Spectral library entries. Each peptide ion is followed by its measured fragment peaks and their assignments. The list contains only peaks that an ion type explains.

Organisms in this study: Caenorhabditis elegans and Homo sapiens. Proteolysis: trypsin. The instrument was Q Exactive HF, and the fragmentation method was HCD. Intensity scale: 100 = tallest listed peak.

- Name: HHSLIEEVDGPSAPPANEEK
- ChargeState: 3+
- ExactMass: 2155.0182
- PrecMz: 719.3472
157.097 : 5.3 "int PS-CO"
167.081 : 9.4 "int PS-H2O"
173.129 : 8.8 "int SL-CO"
185.092 : 6.9 "int PS"
201.122 : 11.7 "int SL"
215.103 : 7.8 "int VD"
216.097 : 5.9 "int NE-CO"
238.119 : 5.8 "int PSA-H2O"
244.093 : 11.3 "int NE"
256.129 : 6.1 "int PSA"
258.146 : 7.2 "y2-H2O"
275.125 : 19.7 "b2"
359.188 : 5.6 "b6²⁺"
392.695 : 22.4 "y7²⁺"
423.707 : 13.6 "b7²⁺"
475.239 : 6.1 "b4"
520.255 : 6.8 "y10²⁺"
559.265 : 5.1 "b10²⁺"
588.330 : 17.7 "b5"
638.279 : 5.6 "int PPANEE"
687.332 : 19.0 "y6"
717.372 : 13.9 "b6"
766.376 : 6.4 "y7-H2O"
767.362 : 6.3 "y7-NH3"
784.385 : 100.0 "y7"
828.393 : 5.2 "b7-H2O"
846.414 : 25.2 "b7"
855.424 : 11.3 "y8"
942.451 : 8.9 "y9"
945.477 : 11.2 "b8"
1039.504 : 7.8 "y10"
1060.514 : 11.5 "b9"
1096.522 : 5.5 "y11"
1117.540 : 10.9 "b10"
Est. probability: 99%

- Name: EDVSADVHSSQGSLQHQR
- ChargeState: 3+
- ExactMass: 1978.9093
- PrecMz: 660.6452
159.076 : 13.7 "int SA"
169.096 : 13.0 "int VS-H2O"
175.119 : 50.9 "y1"
187.108 : 35.4 "int VS"
201.123 : 29.0 "int SL"
217.082 : 37.4 "a2"
225.099 : 15.8 "int HS"
227.066 : 54.0 "b2-H2O"
237.134 : 15.9 "int VH"
240.134 : 17.6 "int VSA-H2O"
242.150 : 10.6 "int LQ"
245.077 : 100.0 "b2"
258.145 : 34.5 "int VSA"
274.104 : 32.3 "int SAD"
286.140 : 89.5 "int ADV"
303.177 : 46.3 "y2"
326.135 : 16.3 "b3-H2O"
373.172 : 13.5 "int DVSA"
413.165 : 21.6 "b4-H2O"
440.237 : 43.0 "y3"
546.265 : 14.3 "y15³⁺"
564.280 : 17.7 "y10²⁺"
568.298 : 31.3 "y4"
623.807 : 25.7 "y11-H2O²⁺"
624.297 : 12.2 "y11-NH3²⁺"
632.811 : 84.8 "y11²⁺"
673.835 : 12.6 "y12-NH3²⁺"
682.346 : 38.7 "y12²⁺"
739.863 : 23.5 "y13²⁺"
768.411 : 13.1 "y6"
775.377 : 35.1 "y14²⁺"
809.894 : 20.4 "y15-H2O²⁺"
810.390 : 24.6 "y15-H2O²⁺ M+1"
818.894 : 93.7 "y15²⁺"
825.433 : 40.9 "y7"
868.428 : 25.5 "y16²⁺"
953.494 : 16.1 "y8"
1040.524 : 43.2 "y9"
1110.526 : 11.3 "y10-NH3"
1127.557 : 65.8 "y10"
1264.611 : 18.5 "y11"
Est. probability: 99%

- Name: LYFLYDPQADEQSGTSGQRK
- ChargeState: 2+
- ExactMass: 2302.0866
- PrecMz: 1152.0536
226.119 : 7.7 "int PQ"
233.165 : 15.1 "int FL-CO"
249.160 : 29.8 "a2"
261.160 : 15.9 "int FL"
277.155 : 72.3 "b2"
283.144 : 4.5 "int YF-CO"
297.157 : 4.1 "int PQA"
311.139 : 8.3 "int YF"
392.181 : 5.8 "int LYD"
412.183 : 7.4 "int DPQA"
424.223 : 65.6 "b3"
488.296 : 3.0 "y4"
509.312 : 6.6 "a4"
537.309 : 7.8 "b4"
539.252 : 12.1 "int FLYD"
575.328 : 4.2 "y5"
587.286 : 3.2 "int YFLY"
696.327 : 2.8 "y13²⁺"
733.394 : 6.4 "y7"
735.850 : 4.5 "y14-H2O²⁺"
736.344 : 4.5 "y14-NH3²⁺"
744.856 : 44.8 "y14²⁺"
802.375 : 5.4 "y15²⁺"
803.396 : 2.3 "y8-NH3"
815.396 : 3.9 "b6"
820.428 : 9.2 "y8"
883.898 : 4.6 "y16²⁺"
940.441 : 3.9 "y17²⁺"
948.489 : 7.5 "y9"
1013.974 : 3.7 "y18²⁺"
1077.530 : 20.5 "y10"
1192.562 : 11.9 "y11"
1263.590 : 15.4 "y12"
1391.644 : 5.1 "y13"
1470.686 : 5.4 "y14-H2O"
1471.678 : 8.6 "y14-NH3"
1488.704 : 100.0 "y14"
1586.687 : 3.1 "y15-NH3"
1603.730 : 24.9 "y15"
1749.762 : 2.6 "y16-NH3"
1766.797 : 16.3 "y16"
1879.858 : 3.7 "y17"
Est. probability: 99%

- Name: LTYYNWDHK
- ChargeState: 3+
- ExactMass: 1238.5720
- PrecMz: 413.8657
86.097 : 97.1 "immonium L/I"
87.056 : 5.4 "immonium N"
110.072 : 19.1 "immonium H"
129.102 : 12.0 "y1-H2O"
130.087 : 8.0 "y1-NH3"
136.076 : 100.0 "immonium Y"
147.113 : 14.3 "y1"
159.092 : 9.0 "immonium W"
187.144 : 14.1 "a2"
197.129 : 4.6 "b2-H2O"
215.140 : 8.0 "b2"
237.123 : 73.5 "int TY-CO"
247.109 : 7.2 "int TY-H2O"
253.093 : 7.6 "int DH"
265.118 : 9.3 "int TY"
266.161 : 13.4 "y2-H2O"
278.114 : 5.6 "int YN"
284.171 : 31.7 "y2"
299.138 : 20.6 "int YY-CO"
327.133 : 3.2 "int YY"
360.193 : 3.2 "b3-H2O"
381.191 : 2.9 "y3-H2O"
399.198 : 7.7 "y3"
513.225 : 3.0 "y7²⁺"
585.276 : 8.2 "y4"
682.299 : 4.2 "y5-NH3"
699.319 : 13.4 "y5"
844.376 : 3.6 "y6-H2O"
845.368 : 3.7 "y6-NH3"
862.383 : 21.0 "y6"
Est. probability: 99%

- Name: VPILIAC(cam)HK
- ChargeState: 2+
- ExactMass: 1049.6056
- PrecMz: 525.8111
84.081 : 31.8 "immonium K-NH3"
86.097 : 100.0 "immonium L/I"
110.072 : 35.3 "immonium H"
129.102 : 34.9 "y1-H2O"
130.087 : 22.7 "y1-NH3"
147.113 : 40.1 "y1"
169.133 : 9.1 "a2"
197.128 : 19.5 "b2"
284.170 : 5.7 "y2"
515.239 : 5.1 "y4"
628.321 : 5.7 "y5"
741.415 : 11.1 "y6"
Est. probability: 99%